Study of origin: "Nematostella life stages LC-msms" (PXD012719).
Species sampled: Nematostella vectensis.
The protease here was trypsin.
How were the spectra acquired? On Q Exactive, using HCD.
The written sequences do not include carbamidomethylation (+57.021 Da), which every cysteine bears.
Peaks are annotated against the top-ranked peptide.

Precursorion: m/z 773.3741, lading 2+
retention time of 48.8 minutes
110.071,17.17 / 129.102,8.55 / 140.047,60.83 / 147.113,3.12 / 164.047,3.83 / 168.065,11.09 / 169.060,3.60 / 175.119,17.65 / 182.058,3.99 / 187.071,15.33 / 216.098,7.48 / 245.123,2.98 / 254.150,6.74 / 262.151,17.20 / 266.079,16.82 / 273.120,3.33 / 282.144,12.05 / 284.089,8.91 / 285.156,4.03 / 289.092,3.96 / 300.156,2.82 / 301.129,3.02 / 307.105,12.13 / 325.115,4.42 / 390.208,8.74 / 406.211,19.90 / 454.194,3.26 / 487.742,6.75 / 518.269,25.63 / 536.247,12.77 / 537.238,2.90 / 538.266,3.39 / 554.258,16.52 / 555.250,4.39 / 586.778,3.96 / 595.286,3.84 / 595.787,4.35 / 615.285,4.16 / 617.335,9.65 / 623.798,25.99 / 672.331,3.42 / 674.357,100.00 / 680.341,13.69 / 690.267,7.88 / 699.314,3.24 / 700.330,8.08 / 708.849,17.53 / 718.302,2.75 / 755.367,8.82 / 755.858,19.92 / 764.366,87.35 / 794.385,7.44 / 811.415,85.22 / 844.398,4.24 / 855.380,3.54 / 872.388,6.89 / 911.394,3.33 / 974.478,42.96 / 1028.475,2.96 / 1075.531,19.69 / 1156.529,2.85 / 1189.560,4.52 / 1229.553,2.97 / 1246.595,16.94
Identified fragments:
m/z 674.357: y6
m/z 764.366: prec-H2O^2+
m/z 811.415: y7
m/z 974.478: y8
m/z 623.798: y11^2+
m/z 518.269: y4
m/z 406.211: y7^2+
m/z 1075.531: y9
m/z 175.119: y1
m/z 708.849: y13^2+
m/z 262.151: y2
m/z 110.071: H immonium
m/z 1246.595: y11
m/z 554.258: b6-H2O
m/z 187.071: b2
m/z 680.341: y12^2+
m/z 282.144: b3-H2O
m/z 617.335: y5
m/z 390.208: y3
m/z 700.330: y13-NH3^2+
m/z 216.098: int. NT
m/z 794.385: y7-NH3
m/z 872.388: b8
m/z 487.742: y8^2+
m/z 1189.560: y10
m/z 595.787: y10^2+ 13C
m/z 844.398: a8
m/z 615.285: y11-NH3^2+
m/z 285.156: int. LGN
m/z 586.778: y10-NH3^2+
m/z 595.286: y10^2+
m/z 169.060: b2-H2O
m/z 538.266: y9^2+
m/z 911.394: b9-H2O
m/z 273.120: int. GNT
m/z 454.194: b5-NH3
m/z 301.129: int. YH
m/z 245.123: y2-NH3
m/z 1229.553: y11-NH3
m/z 1028.475: b10
m/z 1156.529: b11
m/z 300.156: b3
m/z 718.302: b7-NH3
Peptide candidates:
- EGLGNTYHGVQQSR [confident, 99%]
Chemical formula: C64H100N22O23 | Monoisotopic mass: 1544.7332 Da | Intensity explained: 76% | Bond coverage: 13 of 13 | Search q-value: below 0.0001 | Measured neutral mass: 1544.734 Da | Residues the ladder does not order: none